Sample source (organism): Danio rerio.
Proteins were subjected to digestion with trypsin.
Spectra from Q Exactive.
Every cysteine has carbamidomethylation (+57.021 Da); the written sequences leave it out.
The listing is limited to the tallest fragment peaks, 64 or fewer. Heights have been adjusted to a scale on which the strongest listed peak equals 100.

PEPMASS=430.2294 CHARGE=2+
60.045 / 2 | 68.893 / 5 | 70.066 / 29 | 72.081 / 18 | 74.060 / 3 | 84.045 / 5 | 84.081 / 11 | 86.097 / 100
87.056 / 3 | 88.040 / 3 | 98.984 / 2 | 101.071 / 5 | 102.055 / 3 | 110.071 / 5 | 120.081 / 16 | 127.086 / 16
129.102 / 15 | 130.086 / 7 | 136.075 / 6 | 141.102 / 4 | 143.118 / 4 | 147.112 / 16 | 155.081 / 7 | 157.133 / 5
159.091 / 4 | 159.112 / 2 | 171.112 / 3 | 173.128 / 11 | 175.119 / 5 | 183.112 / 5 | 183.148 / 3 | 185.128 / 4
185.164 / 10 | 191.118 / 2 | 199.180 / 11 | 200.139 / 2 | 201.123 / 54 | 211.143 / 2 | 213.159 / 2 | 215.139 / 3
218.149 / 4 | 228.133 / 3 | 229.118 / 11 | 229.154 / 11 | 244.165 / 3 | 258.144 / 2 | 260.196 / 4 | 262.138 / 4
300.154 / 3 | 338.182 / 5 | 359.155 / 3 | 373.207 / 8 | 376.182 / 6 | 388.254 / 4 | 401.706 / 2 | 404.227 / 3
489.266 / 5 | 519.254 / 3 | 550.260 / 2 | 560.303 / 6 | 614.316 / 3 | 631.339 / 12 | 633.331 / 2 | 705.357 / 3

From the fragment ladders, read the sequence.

The 2+ precursor at m/z 430.2294 corresponds to a neutral mass of 858.444 Da.

y ladder, read from the C-terminal end, beginning with water plus a proton (19.018):
y1 147.112: +128.094 = K
y2 262.138: +115.026 = D
y3 376.182: +114.044 = N
y4 489.266: +113.084 = L/I
y5 560.303: +71.037 = A
y6 631.339: +71.036 = A
Delta (MH+ - last y): 228.11 = perhaps D + L/I, or E + V, or M + P (order unknown)

b ions in order from the N-terminus, measured from a proton (1.007):
b2 229.118: +228.111 = perhaps D + L/I, or E + V, or M + P (order unknown)
b3 300.154: +71.036 = A

These singly charged ions give only part of the sequence: [228.111 Da]AALNDK. L stands for leucine or isoleucine, which have the same mass.

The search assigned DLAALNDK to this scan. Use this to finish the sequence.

228.111 = DL (calculated 228.111)
Calculated mass 858.445 Da; observed 858.444 Da.

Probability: 0.99
Interpreted peaks: 84.081 [K-NH3 immonium], 86.097 [L/I immonium], 87.056 [N immonium], 88.040 [a1], 129.102 [y1-H2O], 130.086 [y1-NH3], 147.112 [y1], 157.133 [int(LA-CO)], 185.128 [int(LA)], 200.139 [int(LN-CO)], 201.123 [a2], 228.133 [int(LN)], 229.118 [b2], 262.138 [y2], 300.154 [b3], 359.155 [y3-NH3], 376.182 [y3], 489.266 [y4], 560.303 [y5], 614.316 [y6-NH3], 631.339 [y6]